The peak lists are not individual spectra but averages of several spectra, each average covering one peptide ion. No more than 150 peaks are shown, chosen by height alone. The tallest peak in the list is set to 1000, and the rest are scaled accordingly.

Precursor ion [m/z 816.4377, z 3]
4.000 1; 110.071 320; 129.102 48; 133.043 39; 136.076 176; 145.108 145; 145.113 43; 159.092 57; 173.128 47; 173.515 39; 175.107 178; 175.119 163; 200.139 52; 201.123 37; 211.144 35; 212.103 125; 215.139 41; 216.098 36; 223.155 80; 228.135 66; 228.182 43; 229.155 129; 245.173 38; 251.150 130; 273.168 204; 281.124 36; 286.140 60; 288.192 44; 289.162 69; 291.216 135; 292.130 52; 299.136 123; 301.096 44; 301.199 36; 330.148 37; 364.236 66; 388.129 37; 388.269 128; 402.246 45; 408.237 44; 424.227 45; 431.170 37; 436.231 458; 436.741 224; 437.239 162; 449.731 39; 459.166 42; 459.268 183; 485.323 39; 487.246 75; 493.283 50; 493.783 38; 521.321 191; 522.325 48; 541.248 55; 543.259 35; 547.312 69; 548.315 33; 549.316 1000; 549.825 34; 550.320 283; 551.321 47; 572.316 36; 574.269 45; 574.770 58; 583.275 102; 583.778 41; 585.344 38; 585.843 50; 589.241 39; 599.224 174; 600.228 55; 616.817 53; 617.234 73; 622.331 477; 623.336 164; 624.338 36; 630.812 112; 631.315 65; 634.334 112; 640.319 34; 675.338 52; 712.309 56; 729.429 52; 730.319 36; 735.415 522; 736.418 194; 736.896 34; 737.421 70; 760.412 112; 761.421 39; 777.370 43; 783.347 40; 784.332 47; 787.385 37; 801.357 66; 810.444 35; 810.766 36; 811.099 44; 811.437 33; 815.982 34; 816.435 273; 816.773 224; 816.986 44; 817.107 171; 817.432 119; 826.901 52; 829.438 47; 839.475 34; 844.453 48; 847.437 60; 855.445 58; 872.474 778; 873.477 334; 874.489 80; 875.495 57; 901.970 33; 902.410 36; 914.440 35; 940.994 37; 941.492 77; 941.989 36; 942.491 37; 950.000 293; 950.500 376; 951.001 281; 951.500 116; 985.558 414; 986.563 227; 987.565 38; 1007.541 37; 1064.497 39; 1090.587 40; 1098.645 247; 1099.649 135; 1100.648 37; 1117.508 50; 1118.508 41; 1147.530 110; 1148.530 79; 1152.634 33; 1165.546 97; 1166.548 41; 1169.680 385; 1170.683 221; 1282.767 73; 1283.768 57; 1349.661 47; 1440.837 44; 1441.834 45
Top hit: [+144.1021]-QYIPNSC[+57.0215]GTIALLHLYGNLR - firm, 99%
Mods: an iTRAQ 4-plex tag on the N-terminus and carbamidomethylation on C7
Molecular formula: C107[13C]3H175N30[15N]O30S
Theoretical neutral mass: 2446.2913 Da
Matched intensity: 77%
Bond coverage: 17 of 19
Source protein: Ubiquitin carboxyl-terminal hydrolase UCHL3 (UCHL3, Q8IKM8)
Location: 86-105
Taxon: Plasmodium falciparum
Order not shown by the fragments: P4-N5, N18-L19
Ion assignments:
ion	m/z
b3	549.316
y7	872.474
y6	735.415
y5	622.331
b2	436.231
y8	985.558
y10	1169.680
y17^2 isotope	950.500
y7 isotope	873.477
imm H	110.071
y17^2	950.000
b3 isotope	550.320
y17^2 2nd isotope	951.001
parent^3	816.435
y9	1098.645
y8 isotope	986.563
y7^2	436.741
parent^3 isotope	816.773
y10 isotope	1170.683
b1	273.168
y6 isotope	736.418
a3	521.321
y4	459.268
imm Y	136.076
parent^3 2nd isotope	817.107
y5 isotope	623.336
y1	175.119
y7^2 isotope	437.239
cleaved tag	145.108
y9 isotope	1099.649
int. LH	251.150
int. PN	212.103
int. PNS	299.136
parent^3 3rd isotope	817.432
y17^2 3rd isotope	951.500
b5	760.412
b9-18	1147.530
b9	1165.546
y7 2nd isotope	874.489
int. LH-28	223.155
b9-18 isotope	1148.530
y17-17^2	941.492
int. PNSC[+57.0215]GT	617.234
y11	1282.767
y6 2nd isotope	737.421
int. NL	228.135
int. LLH	364.236
b6	847.437
y7-17	855.445
y11 isotope	1283.768
y7 3rd isotope	875.495
int. NL-28	200.139
y8^2	493.283
y10^2 isotope	585.843
y15^2	844.453
a3 isotope	522.325
b3 2nd isotope	551.321
b11	1349.661
b6-18	829.438
y3	402.246
y13 isotope	1441.834
a2	408.237
y13	1440.837
parent-17^3 isotope	811.099
int. PNSC[+57.0215]	459.166
b9 isotope	1166.548
int. TI	215.139
imm C(cam)	133.043
b5 isotope	761.421
b8	1064.497
y8 2nd isotope	987.565
a1	245.173
y8^2 isotope	493.783
y10^2	585.344
y17-18^2	940.994
y17-17^2 2nd isotope	942.491
y9 2nd isotope	1100.648
int. PNS-18	281.124
y5 2nd isotope	624.338
parent-17^3	810.766
y17-17^2 isotope	941.989
int. IP	211.144
y9^2	549.825
parent-17^3 2nd isotope	811.437

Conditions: organism=Plasmodium falciparum. Fragmented by HCD.